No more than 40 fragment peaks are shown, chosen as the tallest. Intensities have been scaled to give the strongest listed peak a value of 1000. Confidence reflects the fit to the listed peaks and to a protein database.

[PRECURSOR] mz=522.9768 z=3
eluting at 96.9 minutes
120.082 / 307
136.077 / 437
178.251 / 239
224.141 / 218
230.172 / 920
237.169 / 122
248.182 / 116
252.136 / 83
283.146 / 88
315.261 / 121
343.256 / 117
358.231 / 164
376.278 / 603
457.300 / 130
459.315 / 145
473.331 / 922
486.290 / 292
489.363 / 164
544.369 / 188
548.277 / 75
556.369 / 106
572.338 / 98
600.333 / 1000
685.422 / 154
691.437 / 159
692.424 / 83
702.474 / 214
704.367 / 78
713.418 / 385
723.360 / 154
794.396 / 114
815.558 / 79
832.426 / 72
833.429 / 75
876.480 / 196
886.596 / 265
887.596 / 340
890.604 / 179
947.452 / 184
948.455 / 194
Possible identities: {"(tmt)-GAQNIYFAPK(tmt)": "99%"}
Elemental formula: C68[13C]8H117N15[15N]2O18
Precursor mass error: +7.3 ppm
Matched intensity: 62%
From protein: Putative cell wall binding repeat 2-containing protein (Dhaf_4483, B8FWI6)
Protein positions: 1063-1072
Order taken from the database: G1-A2
Labelled peaks:
- 600.33: b4
- 473.33: y2
- 230.17: intact tag
- 376.28: y1
- 136.08: imm Y
- 713.42: b5
- 120.08: imm F
- 486.29: b3
- 876.48: b6
- 544.37: y3
- 358.23: b2
- 691.44: y4
- 685.42: a5
- 237.17: y2++
- 572.34: a4

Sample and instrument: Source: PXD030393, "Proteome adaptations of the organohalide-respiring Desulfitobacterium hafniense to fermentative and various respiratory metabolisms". This sample is of Desulfitobacterium hafniense DCB-2 origin. Conditions of this sample: strain: DCB-2; material: cells; extract: OFF-Gel peptide fraction; fraction: 12. Proteins were digested with trypsin. Acquisition: HCD on Orbitrap Fusion Lumos.